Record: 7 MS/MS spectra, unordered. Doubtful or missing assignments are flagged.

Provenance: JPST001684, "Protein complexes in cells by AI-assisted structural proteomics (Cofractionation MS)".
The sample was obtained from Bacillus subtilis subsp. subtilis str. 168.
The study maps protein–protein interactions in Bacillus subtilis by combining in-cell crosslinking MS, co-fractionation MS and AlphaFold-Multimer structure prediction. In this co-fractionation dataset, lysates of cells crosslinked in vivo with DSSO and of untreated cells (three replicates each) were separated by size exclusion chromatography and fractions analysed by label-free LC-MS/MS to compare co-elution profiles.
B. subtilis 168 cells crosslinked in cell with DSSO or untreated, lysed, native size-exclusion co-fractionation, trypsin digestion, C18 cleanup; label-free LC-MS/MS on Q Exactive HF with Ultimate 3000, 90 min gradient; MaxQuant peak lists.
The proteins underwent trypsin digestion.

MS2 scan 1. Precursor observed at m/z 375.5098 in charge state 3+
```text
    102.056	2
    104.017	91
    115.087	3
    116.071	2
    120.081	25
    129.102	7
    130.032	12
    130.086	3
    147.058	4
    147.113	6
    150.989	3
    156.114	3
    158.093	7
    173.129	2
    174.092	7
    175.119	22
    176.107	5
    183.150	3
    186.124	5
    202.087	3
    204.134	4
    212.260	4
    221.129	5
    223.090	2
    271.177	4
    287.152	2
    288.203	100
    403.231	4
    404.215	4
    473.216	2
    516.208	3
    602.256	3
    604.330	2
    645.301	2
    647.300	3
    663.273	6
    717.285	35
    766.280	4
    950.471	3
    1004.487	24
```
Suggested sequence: C[+71.0371]FRDEDLR, probability 0.90
Protein: Aspartate--tRNA(Asp/Asn) ligase (aspS, O32038) | Taxon: Bacillus subtilis
Interpreted peaks:
102.056  imm E
120.081  imm F
147.058  a1
158.093  y1-17
175.119  y1
271.177  y2-17
288.203  y2
403.231  y3
516.208  internal RDED
647.300  y5
950.471  y7

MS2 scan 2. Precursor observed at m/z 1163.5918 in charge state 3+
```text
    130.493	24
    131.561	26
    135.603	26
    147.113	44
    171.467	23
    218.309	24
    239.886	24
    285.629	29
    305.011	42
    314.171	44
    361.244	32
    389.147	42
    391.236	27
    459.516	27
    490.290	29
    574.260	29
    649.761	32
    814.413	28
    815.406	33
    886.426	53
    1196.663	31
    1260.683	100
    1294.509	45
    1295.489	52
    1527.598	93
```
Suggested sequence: AEIMEQIAPSGPIYQAGTLSGNPLAM(ox)TAGLETLK, probability 0.60
Interpreted peaks:
147.113  y1
314.171  b3
361.244  y3
389.147  internal MEQ
490.290  y4
574.260  b5
815.406  b7
886.426  b8
1260.683  y12

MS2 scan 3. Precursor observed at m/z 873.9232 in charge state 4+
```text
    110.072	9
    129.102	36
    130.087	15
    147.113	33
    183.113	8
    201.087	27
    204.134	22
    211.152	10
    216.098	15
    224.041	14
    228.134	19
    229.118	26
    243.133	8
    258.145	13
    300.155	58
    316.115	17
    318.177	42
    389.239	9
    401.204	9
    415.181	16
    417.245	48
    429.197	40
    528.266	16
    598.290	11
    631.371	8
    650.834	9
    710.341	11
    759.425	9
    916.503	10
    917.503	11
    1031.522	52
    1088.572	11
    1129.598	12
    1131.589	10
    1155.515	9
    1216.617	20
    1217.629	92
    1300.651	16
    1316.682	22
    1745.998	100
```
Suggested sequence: LNESHEELQM(ox)THDLLKEEPDTDLQLELEK, probability 0.90
Precursor mass error: +0.7 ppm | Backbone bonds with an ion: 7 of 28 | Protein: Peptide chain release factor 2 (prfB, P28367) | Taxon: Bacillus subtilis
Interpreted peaks:
110.072  imm H
129.102  y1-18
130.087  y1-17
147.113  y1
228.134  b2
258.145  y2-18
389.239  y3
631.371  y5
650.834  y11^2+
759.425  y6
1088.572  y9
1300.651  y11

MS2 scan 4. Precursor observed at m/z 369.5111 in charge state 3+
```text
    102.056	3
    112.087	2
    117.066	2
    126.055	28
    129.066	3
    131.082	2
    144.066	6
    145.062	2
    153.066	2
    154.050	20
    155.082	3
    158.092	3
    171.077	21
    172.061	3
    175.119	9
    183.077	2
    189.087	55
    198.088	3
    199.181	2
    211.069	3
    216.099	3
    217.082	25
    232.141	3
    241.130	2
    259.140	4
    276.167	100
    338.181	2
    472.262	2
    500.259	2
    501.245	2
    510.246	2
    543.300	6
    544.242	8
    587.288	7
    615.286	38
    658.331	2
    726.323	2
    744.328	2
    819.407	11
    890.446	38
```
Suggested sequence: SEAGSAGRDTR, probability 0.99
Precursor mass error: +0.2 ppm | Backbone bonds with an ion: 6 of 10 | Protein: Serine--tRNA ligase (serS, P37464) | Taxon: Bacillus subtilis
Interpreted peaks:
102.056  imm E
112.087  imm R-17
117.066  internal GS-28
129.066  internal AG
145.062  internal GS
158.092  y1-17
175.119  y1
189.087  a2
198.088  internal AGS-18
216.099  internal AGS
217.082  b2
259.140  y2-17
276.167  y2
338.181  y6^2+
501.245  y10-18^2+
510.246  y10^2+
587.288  y5-17
658.331  y6-17
819.407  y8
890.446  y9

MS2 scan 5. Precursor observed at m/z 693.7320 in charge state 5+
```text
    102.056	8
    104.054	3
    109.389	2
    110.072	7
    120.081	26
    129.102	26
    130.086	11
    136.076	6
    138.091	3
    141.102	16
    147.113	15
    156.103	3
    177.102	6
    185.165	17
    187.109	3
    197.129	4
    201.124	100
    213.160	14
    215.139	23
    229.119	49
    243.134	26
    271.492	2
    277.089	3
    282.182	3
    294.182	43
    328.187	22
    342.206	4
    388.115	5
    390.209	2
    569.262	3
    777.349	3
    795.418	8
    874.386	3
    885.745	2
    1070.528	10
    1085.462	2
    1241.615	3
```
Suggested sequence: DIVLELEEM(ox)GFEIEASHHEVAPGQHEIDFK, probability 0.60
Interpreted peaks:
102.056  imm E
104.054  imm M
110.072  imm H
120.081  imm F
129.102  y1-18
130.086  y1-17
147.113  y1
185.165  internal IV-28
201.124  a2
213.160  internal IV
215.139  internal LE-28
229.119  b2
243.134  internal LE
294.182  y2
328.187  b3
342.206  internal VLE
1070.528  y9

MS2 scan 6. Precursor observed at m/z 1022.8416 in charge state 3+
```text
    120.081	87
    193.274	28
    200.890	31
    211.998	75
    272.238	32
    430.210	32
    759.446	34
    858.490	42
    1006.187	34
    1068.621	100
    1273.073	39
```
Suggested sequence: ALMNLGFDPYFEEEDINPIVLNGLNTK, probability 0.60
Interpreted peaks:
120.081  imm F
430.210  b4
759.446  y7
858.490  y8
1068.621  y10

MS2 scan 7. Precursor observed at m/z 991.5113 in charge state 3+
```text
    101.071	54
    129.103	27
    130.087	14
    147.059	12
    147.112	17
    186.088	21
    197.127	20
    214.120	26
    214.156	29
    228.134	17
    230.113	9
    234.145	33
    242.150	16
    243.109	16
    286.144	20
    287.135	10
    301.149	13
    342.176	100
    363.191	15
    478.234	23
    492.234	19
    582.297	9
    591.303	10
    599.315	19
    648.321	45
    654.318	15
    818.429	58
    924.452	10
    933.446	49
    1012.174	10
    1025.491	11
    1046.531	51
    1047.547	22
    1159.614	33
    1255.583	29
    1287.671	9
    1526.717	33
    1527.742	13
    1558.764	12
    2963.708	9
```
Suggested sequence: GQTQALSVC[+71.0371]TLGALGDVQILDGLGVEESK, probability 0.90
Protein: Polyribonucleotide nucleotidyltransferase (pnp, P50849) | Taxon: Bacillus subtilis
Interpreted peaks:
101.071  imm Q
129.103  y1-18
130.087  y1-17
147.112  y1
186.088  b2
214.156  internal QI-28
228.134  internal VQ
230.113  internal QT
234.145  y2
242.150  internal QI
287.135  b3
301.149  internal TQA
363.191  y3
492.234  y4
582.297  b6-17
591.303  y5
599.315  b6
648.321  y6
818.429  y8
933.446  y9
1046.531  y10
1159.614  y11
1287.671  y12